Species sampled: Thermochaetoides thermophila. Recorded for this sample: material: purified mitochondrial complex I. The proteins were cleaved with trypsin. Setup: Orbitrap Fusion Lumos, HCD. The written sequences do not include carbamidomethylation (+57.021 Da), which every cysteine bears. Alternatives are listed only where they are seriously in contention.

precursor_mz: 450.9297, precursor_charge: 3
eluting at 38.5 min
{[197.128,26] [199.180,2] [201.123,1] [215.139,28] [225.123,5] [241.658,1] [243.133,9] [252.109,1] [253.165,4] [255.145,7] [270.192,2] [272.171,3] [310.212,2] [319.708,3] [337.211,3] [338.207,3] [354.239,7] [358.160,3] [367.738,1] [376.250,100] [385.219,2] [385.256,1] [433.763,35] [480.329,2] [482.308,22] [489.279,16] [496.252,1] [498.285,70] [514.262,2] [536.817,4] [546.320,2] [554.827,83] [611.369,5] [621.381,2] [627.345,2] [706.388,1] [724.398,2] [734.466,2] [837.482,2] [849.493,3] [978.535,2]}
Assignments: 215.139 a2, 225.123 b2-H2O, 241.658 y4 2+, 243.133 b2, 255.145 y2-NH3, 270.192 internal LR, 272.171 y2, 319.708 y5 2+, 338.207 b3-H2O, 358.160 internal LED, 367.738 y6-NH3 2+, 376.250 y6 2+, 385.219 internal DLR, 385.256 y3, 433.763 y7 2+, 480.329 internal LRPL, 482.308 y4, 489.279 y8-H2O 2+, 498.285 y8 2+, 514.262 internal EDLR, 554.827 y9 2+, 611.369 y10 2+, 621.381 y5-NH3, 734.466 y6-NH3, 849.493 y7-NH3, 978.535 y8-NH3
Assignment: ELLEDLRPLPR, probability 99%
Modifications: none
Formula: C60H103N17O18
Theoretical neutral mass: 1349.7667 Da
Share of listed intensity explained: 87%
Bond coverage: 9 of 10
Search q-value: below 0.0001
Source protein: Uncharacterized protein (CTHT_0014760, G0S1T6)
Order not fixed by the main ion series: P10-R11